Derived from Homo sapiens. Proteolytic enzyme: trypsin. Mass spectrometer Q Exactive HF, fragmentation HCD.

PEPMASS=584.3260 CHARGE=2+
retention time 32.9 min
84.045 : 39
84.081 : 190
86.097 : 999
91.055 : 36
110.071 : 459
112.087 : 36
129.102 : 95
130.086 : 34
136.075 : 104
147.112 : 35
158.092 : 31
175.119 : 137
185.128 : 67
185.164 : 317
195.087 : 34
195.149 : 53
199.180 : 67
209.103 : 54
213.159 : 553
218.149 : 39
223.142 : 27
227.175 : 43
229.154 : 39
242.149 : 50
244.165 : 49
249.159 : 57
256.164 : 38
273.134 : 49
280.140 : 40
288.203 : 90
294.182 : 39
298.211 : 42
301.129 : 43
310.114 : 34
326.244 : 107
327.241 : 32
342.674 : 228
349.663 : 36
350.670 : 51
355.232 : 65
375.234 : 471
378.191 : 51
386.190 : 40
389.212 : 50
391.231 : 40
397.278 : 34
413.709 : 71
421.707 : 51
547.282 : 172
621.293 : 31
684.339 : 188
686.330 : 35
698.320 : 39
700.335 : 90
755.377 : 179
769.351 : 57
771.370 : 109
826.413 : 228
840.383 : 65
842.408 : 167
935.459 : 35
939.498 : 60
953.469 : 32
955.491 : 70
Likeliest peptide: LLVSAPAPQ(deam)DR (prob. 0.90)
Modifications: deamidation on Q9 | Calculated mass: 1166.6295 Da | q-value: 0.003 | Protein match: von Willebrand factor A domain-containing protein 7 (VWA7, Q9Y334) | Organism: Homo sapiens | Neutral mass: 1166.637 Da | Stretches of unproven order: P6-D10
Peak identities: 86.097 immonium L/I, 342.674 y6²⁺, 684.339 y6, 755.377 y7, 842.408 y8, 175.119 y1, 326.244 b3, 199.180 a2, 421.707 y8²⁺, 378.191 y7²⁺, 227.175 b2, 112.087 immonium R-NH3, 158.092 y1-NH3